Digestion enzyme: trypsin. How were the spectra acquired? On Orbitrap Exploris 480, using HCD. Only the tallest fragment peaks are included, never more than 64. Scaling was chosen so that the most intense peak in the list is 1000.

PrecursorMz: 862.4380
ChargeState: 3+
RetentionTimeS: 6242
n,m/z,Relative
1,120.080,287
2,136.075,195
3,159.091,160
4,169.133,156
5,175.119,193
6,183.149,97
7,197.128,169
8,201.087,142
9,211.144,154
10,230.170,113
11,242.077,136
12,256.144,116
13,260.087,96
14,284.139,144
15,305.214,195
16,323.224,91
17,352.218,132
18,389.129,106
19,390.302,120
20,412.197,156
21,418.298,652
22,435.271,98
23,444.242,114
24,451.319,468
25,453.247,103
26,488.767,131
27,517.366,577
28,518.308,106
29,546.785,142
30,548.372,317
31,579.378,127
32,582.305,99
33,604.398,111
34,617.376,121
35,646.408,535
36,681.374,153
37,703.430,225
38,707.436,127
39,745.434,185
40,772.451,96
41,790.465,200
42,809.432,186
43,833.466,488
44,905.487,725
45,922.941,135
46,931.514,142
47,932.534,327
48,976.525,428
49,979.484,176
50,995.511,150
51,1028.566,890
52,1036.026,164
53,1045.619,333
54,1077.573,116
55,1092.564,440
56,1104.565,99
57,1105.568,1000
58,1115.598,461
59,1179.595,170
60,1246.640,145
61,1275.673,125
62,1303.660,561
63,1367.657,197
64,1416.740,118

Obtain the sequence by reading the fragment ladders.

From precursor m/z 862.4380 and charge 3+, the neutral mass comes to 2584.292 Da.

y ladder as read from the C-terminus, with water plus a proton (19.018) as the base:
y1 175.119: +156.101 = R
y3 435.271: +260.152 = possibly F + L/I
y4 582.305: +147.034 = M(+15.99)
y5 681.374: +99.069 = V
y6 809.432: +128.058 = Q
y7 995.511: +186.079 = W
y8 1092.564: +97.053 = P
y9 1179.595: +87.031 = S
y11 1367.657: +188.062 = possibly G + M, or S + T
Between the last y ion and the whole peptide (MH+): 1217.64 = an unread stretch

Here is the b series, read from the N-terminus and starting from a proton (1.007):
b1 418.298: +417.291 = L/I with the terminal +304.21
b2 517.366: +99.068 = V
b3 646.408: +129.042 = E
b4 703.430: +57.022 = G
b5 790.465: +87.035 = S
b6 905.487: +115.022 = D
b7 976.525: +71.038 = A
b8 1105.568: +129.043 = E
b10 1275.673: +170.105 = possibly A + V, or G + L/I

The complement of y 1367.657 lies 113.08 from b 1105.568: L/I
The complement of y 1367.657 lies 57.02 from b 1275.673: G
The complement of y 1179.595 lies 131.04 from b 1275.673: M

Reading, N- to C-terminus: [+304.2071]-LVEGSDAELGMSPWQVM[+15.9949]{260.152}R (unresolved stretches are given as masses). Each L may be isoleucine.

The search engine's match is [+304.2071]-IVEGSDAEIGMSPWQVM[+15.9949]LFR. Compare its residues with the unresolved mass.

260.152: LF, 260.152 by calculation
Total: 2584.299 Da calculated, 2584.292 Da from the precursor.

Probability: 99%
Fragment ions:
  1105.568 b8
  1028.566 y8-CH4SO
  905.487 b6
  418.298 b1
  517.366 b2
  1303.660 y11-CH4SO
  646.408 b3
  1115.598 y9-CH4SO
  1092.564 y8
  976.525 b7
  120.080 imm F
  703.430 b4
  790.465 b5
  1367.657 y11
  305.214 tag ion
  175.119 y1
  809.432 y6
  745.434 y6-CH4SO
  1179.595 y9
  159.091 imm W
  412.197 int. PWQ
  681.374 y5
  995.511 y7
  1246.640 y10-CH4SO
  284.139 int. PW
  546.785 y8²⁺
  931.514 y7-CH4SO
  201.087 int. AE
  242.077 int. GSD-H2O
  1275.673 b10
  617.376 y5-CH4SO
  390.302 a1
  1416.740 y12-CH4SO
  256.144 int. PW-CO
  1077.573 a8
  389.129 int. EGSD
  518.308 y4-CH4SO
  582.305 y4
  435.271 y3
  772.451 b5-H2O
  260.087 int. GSD